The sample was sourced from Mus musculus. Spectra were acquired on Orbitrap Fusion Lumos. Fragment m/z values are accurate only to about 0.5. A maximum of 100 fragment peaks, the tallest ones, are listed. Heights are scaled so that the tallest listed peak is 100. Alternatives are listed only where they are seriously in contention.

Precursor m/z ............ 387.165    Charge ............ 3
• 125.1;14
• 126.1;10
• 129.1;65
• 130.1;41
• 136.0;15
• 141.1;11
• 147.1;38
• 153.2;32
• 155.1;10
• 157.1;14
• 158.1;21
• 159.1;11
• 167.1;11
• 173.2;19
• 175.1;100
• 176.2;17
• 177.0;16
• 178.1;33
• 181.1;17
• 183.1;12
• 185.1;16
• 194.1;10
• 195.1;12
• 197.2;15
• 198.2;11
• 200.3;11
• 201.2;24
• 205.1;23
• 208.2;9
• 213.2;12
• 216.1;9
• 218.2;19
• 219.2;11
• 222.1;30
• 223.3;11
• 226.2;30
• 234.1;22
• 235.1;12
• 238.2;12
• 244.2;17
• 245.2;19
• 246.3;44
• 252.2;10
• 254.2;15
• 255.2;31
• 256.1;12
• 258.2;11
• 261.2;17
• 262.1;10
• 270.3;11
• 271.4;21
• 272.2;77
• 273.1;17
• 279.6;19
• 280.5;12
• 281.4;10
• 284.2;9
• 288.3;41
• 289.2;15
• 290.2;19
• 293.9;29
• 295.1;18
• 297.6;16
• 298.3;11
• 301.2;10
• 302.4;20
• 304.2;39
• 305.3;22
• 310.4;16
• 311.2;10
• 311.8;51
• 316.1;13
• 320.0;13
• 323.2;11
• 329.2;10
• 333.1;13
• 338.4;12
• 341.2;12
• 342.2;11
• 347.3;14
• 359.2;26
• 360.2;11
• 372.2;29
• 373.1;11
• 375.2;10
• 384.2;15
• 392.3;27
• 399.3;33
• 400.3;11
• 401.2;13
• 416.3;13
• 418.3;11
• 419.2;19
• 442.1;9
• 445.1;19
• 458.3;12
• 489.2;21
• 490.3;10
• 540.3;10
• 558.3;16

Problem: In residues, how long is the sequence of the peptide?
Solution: Peptide length = 10 residues.

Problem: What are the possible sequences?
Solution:
* T(+79.97)PPKS(+79.97)PSASK - almost certain, 99%

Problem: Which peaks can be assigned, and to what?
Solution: 129.1 [y1-18] | 147.1 [y1] | 153.2 [y3^2+] | 234.1 [y2] | 489.2 [y5]

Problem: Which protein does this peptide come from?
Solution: Microtubule-associated protein tau (Mapt, P10637), residues 523 to 532.

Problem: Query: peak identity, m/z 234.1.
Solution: The signal at m/z 234.1 corresponds to y2, namely the last 2 residues (SK), charge 1+.

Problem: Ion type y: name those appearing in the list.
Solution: y1, y2, y3 and y5.